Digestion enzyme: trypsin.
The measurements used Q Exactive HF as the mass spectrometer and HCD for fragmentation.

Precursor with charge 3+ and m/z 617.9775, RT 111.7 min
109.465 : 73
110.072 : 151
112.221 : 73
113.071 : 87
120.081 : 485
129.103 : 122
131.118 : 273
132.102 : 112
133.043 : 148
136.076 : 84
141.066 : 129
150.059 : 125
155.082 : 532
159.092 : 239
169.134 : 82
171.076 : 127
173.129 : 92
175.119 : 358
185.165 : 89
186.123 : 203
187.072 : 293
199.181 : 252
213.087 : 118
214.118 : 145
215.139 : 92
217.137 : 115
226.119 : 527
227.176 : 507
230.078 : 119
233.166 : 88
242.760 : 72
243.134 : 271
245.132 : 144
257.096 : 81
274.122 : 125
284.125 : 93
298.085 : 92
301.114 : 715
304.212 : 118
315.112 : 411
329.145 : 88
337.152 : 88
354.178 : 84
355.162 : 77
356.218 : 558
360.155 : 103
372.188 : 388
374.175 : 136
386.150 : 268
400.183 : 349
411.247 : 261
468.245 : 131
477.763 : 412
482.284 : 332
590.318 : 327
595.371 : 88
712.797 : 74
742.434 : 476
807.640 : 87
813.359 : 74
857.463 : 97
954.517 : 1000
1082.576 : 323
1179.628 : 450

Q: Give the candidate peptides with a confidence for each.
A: ADNVIC(cam)PGAPDFLAHVR [near certain]

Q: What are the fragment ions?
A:
| m/z | ion |
|---|---|
| 175.119 | y1 |
| 411.247 | y3 |
| 482.284 | y4 |
| 595.371 | y5 |
| 742.434 | y6 |
| 857.463 | y7 |
| 954.517 | y8 |
| 477.763 | y8^2 |
| 1082.576 | y10 |
| 1179.628 | y11 |
| 590.318 | y11^2 |
| 187.072 | b2 |
| 301.114 | b3 |
| 400.183 | b4 |
| 372.188 | a4 |
| 155.082 | internal-PG |
| 186.123 | internal-NV-CO |
| 213.087 | internal-PD |
| 214.118 | internal-NV |
| 226.119 | internal-PGA |
| 230.078 | internal-DN |
| 274.122 | internal-IC(cam) |
| 284.125 | internal-APD |
| 315.112 | internal-C(cam)PG |
| 329.145 | internal-DNV |
| 360.155 | internal-PDF |
| 386.150 | internal-C(cam)PGA |
| 110.072 | Imm-H |
| 120.081 | Imm-F |
| 133.043 | Imm-C(cam) |

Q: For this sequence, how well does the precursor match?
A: Theory gives m/z 617.9772; the error is then +0.5 ppm.